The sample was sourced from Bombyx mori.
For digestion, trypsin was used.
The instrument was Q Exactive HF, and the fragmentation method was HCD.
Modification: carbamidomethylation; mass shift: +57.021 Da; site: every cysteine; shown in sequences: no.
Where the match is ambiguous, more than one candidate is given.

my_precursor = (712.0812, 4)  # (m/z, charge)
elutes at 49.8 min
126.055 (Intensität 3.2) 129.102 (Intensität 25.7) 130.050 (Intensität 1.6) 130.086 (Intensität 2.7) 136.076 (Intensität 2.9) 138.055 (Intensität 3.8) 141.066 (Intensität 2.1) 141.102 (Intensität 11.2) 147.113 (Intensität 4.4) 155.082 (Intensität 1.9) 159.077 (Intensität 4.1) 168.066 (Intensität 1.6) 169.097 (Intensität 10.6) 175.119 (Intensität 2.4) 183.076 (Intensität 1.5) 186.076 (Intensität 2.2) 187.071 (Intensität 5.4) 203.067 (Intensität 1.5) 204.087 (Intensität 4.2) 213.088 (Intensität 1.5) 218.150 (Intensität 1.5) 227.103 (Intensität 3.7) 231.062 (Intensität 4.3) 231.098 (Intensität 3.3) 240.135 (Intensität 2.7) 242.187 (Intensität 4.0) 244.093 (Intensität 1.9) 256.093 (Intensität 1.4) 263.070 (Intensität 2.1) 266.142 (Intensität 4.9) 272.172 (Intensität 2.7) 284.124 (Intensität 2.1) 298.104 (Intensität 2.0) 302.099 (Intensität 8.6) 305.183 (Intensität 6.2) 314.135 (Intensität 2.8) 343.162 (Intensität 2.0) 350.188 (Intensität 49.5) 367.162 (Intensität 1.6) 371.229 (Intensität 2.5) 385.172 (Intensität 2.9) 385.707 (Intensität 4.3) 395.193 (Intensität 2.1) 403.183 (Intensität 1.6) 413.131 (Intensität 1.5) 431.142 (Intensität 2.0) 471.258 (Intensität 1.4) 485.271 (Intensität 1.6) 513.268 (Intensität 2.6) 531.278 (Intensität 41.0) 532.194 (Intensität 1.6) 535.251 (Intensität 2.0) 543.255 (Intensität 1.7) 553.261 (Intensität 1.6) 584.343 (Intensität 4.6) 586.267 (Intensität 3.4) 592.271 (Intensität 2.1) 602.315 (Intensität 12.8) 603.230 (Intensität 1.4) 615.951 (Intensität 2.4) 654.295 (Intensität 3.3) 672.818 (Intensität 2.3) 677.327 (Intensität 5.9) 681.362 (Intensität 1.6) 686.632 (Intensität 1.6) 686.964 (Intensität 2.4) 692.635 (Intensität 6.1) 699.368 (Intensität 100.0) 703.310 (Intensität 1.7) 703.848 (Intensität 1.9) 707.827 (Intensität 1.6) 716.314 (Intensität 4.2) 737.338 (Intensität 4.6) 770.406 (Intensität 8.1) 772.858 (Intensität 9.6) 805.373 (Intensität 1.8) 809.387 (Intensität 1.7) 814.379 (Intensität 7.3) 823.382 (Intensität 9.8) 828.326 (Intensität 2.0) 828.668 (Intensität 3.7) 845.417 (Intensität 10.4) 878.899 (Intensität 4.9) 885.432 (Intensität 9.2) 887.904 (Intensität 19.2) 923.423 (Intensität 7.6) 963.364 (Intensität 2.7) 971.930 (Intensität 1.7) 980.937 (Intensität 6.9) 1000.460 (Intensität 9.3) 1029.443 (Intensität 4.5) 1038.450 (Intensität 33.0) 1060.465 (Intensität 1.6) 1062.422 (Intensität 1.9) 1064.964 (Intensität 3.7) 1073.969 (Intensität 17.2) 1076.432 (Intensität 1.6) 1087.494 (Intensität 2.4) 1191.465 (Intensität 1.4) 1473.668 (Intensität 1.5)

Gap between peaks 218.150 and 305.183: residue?
gap=87.033; residue=serine (S); residue mass=87.032

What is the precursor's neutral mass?
2844.296 Da, i.e. (m/z − 1.00728) × 4.

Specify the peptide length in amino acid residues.
It contains 27 residues.

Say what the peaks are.
147.113 is y1 +K, 218.150 is y2 +A, 305.183 is y3 +S, 531.278 is y5 +PE, 266.142 is y5++, 602.315 is y6 +A, 699.368 is y7 +P, 350.188 is y7++, 242.187 is b2 +LK, 371.229 is b3 +E, 485.271 is b4 +N, 584.343 is b5 +V, 770.406 is b7 +EG, 385.707 is b7++, 885.432 is b8 +D, 1000.460 is b9 +D, 1087.494 is b10 +S, 672.818 is b12++ +KE, 1473.668 is b13 +E, 737.338 is b13++, 772.858 is b14++ +A, 823.382 is b15++ +T, 887.904 is b16++ +E, 592.271 is b16+++, 923.423 is b17++ +A, 615.951 is b17+++, 980.937 is b18++ +D, 654.295 is b18+++, 1038.450 is b19++ +D, 692.635 is b19+++, 1073.969 is b20++ +A, 716.314 is b20+++, 129.102 is y1-H2O, 130.086 is y1-NH3, 513.268 is y5-H2O, 681.362 is y7-H2O, 814.379 is b15-H2O++, 878.899 is b16-H2O++, 971.930 is b18-H2O++, 1029.443 is b19-H2O++, 1064.964 is b20-H2O++, 707.827 is precursor-NH3++++, 141.066 is int(SA-H2O), 141.102 is int(AP-CO), 159.077 is int(SA), 169.097 is int(AP), 187.071 is int(EG), 203.067 is int(DS), 213.088 is int(TE-H2O), 227.103 is int(PE), 231.062 is int(DD), 231.098 is int(TE), 240.135 is int(APA), 244.093 is int(EN), 284.124 is int(DAP), 302.099 is int(EGD), 314.135 is int(PES), 343.162 is int(ENV), 385.172 is int(APES), 395.193 is int(PAPE), 431.142 is int(EADD), 471.258 is int(KENV), 553.261 is int(PAPESA)

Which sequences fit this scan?
#1 LKENVEGDDSKEEATEADDAPAPESAK | 0.99